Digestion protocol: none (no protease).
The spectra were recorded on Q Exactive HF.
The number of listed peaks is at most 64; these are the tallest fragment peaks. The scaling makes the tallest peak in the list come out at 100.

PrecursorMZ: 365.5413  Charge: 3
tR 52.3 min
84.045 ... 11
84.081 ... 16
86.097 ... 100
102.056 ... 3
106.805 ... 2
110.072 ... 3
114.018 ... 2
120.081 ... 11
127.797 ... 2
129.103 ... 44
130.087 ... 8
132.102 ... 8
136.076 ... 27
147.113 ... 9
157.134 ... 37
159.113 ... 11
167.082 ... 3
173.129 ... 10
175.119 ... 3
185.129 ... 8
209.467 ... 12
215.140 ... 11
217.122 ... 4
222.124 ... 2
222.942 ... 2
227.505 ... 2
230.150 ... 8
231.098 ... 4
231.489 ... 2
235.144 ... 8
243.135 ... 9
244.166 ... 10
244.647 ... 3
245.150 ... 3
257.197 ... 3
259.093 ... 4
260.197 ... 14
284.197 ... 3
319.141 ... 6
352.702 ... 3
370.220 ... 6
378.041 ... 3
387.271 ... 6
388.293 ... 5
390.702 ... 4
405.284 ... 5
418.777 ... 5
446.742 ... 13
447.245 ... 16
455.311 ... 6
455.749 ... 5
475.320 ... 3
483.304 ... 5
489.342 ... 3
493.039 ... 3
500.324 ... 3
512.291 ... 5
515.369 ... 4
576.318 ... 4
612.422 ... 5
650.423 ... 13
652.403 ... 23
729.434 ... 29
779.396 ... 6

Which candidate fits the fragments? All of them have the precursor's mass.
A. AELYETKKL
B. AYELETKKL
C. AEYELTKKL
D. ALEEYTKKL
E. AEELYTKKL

D (ALEEYTKKL). How many b and y ions match? 5 for A, 5 for B, 5 for C, 8 for D and 6 for E.

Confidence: 99%
Ion assignments: imm E-H2O (84.05), imm K-NH3 (84.08), imm L/I (86.10), imm E (102.06), y1 (132.10), imm Y (136.08), a2 (157.13), b2 (185.13), int LE-CO (215.14), int TK (230.15), int EE-CO (231.10), int LE (243.14), int KK (257.20), int EE (259.09), y2 (260.20), y3 (388.29), y7-H2O 2+ (446.74), y7 2+ (455.75), y4 (489.34), y8 2+ (512.29), y5 (652.40)